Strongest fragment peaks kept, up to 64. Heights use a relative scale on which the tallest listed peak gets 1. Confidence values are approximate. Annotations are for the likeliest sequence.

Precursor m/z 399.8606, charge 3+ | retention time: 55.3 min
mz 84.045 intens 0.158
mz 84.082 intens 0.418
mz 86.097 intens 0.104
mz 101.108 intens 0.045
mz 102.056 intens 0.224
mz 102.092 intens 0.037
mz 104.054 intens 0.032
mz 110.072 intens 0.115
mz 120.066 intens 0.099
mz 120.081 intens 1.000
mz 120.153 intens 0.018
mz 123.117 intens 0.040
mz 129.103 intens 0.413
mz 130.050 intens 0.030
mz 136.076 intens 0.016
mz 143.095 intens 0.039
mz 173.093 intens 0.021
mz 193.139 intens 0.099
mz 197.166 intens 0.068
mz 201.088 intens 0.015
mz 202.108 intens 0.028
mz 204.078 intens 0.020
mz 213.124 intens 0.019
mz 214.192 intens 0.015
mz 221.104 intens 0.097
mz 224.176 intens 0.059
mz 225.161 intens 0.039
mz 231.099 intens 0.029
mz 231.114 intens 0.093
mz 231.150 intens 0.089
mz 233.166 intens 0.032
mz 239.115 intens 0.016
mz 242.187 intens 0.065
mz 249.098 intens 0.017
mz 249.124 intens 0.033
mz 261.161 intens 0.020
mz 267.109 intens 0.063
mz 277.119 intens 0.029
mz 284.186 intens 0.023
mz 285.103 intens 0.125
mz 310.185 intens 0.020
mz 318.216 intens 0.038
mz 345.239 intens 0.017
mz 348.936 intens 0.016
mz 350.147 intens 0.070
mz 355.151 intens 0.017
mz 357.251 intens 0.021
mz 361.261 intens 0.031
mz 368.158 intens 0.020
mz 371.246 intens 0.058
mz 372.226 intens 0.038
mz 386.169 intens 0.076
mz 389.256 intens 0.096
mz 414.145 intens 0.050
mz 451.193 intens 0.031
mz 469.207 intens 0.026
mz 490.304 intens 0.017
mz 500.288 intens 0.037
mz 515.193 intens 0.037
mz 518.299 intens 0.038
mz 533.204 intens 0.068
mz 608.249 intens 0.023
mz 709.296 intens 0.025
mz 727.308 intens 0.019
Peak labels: 120.081 (F immonium); 84.082 (K-NH3 immonium); 102.056 (y1-H2O); 84.045 (E-H2O immonium); 285.103 (M[Oxidation]H internal); 110.072 (H immonium); 86.097 (L/I immonium); 120.066 (y1); 389.256 (b3); 386.169 (y3); 533.204 (y4); 242.187 (b2); 267.109 (y4++); 224.176 (b2-H2O); 371.246 (b3-H2O); 414.145 (M[Oxidation]HE internal); 101.108 (a1); 225.161 (b2-NH3); 518.299 (b4); 372.226 (b3-NH3); 515.193 (y4-H2O); 500.288 (b4-H2O); 249.124 (FE-CO internal); 233.166 (LF-CO internal); 104.054 (M immonium); 361.261 (a3); 231.099 (y2-H2O); 277.119 (FE internal); 469.207 (y4-CH4SO); 261.161 (LF internal); 368.158 (y3-H2O); 490.304 (a4); 214.192 (a2)
Call: KLFEFM[Oxidation]HET, probability 99%
Modified residues: oxidation on M6 | Chemical formula: C55H80N12O16S | Calculated mass: 1196.5536 Da | Error: +5.3 ppm | Share of listed intensity explained: 69% | Backbone bonds with an ion: 6 of 8 | From protein: Exportin-1 (XPO1, O14980) | Residues: 568-576 | Stretches of unproven order: K1-L2, H7-E8

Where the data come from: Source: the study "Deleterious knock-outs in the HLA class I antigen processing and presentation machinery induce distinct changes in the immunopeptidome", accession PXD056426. The sample was sourced from Homo sapiens. Sample conditions: strain: HAP1; material: cultured cells; extract: HLA class I immunopeptides (W6/32 immunoprecipitation). The analysis was done without digesting the sample with a protease. Recorded with HCD fragmentation (instrument: Q Exactive HF).